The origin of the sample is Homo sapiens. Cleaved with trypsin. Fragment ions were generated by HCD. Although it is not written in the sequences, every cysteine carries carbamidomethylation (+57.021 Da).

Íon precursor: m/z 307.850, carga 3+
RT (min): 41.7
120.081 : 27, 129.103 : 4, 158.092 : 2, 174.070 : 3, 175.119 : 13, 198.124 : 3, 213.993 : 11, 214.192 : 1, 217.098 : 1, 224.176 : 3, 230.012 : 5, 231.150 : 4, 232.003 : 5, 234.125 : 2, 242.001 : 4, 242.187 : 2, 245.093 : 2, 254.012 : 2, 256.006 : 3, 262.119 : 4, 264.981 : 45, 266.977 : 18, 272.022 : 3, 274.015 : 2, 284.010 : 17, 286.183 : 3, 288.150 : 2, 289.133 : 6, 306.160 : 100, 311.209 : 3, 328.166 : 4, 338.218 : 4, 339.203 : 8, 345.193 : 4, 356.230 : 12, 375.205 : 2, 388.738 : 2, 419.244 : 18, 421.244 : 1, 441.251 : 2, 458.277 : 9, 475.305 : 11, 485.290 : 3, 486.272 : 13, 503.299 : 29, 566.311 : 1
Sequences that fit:
  KINFLMR [99%]
Modifications: none
Calculated monoisotopic mass: 920.5266 Da
Share of listed intensity explained: 62%
Backbone bonds with an ion: 5 of 6
From protein: Small ribosomal subunit protein bS21m (MRPS21, P82921)
Precursor neutral mass: 920.528 Da
Identified fragments:
* 120.08 = imm. F
* 158.09 = y_1-NH3
* 175.12 = y_1
* 214.19 = a_2
* 224.18 = b_2-H2O
* 234.13 = internal NF-CO
* 242.19 = b_2
* 262.12 = internal NF
* 288.15 = y_2-H2O
* 289.13 = y_2-NH3
* 306.16 = y_2
* 338.22 = b_3-H2O
* 339.20 = b_3-NH3
* 356.23 = b_3
* 375.21 = internal INF
* 419.24 = y_3
* 475.31 = a_4
* 485.29 = b_4-H2O
* 486.27 = b_4-NH3
* 503.30 = b_4
* 566.31 = y_4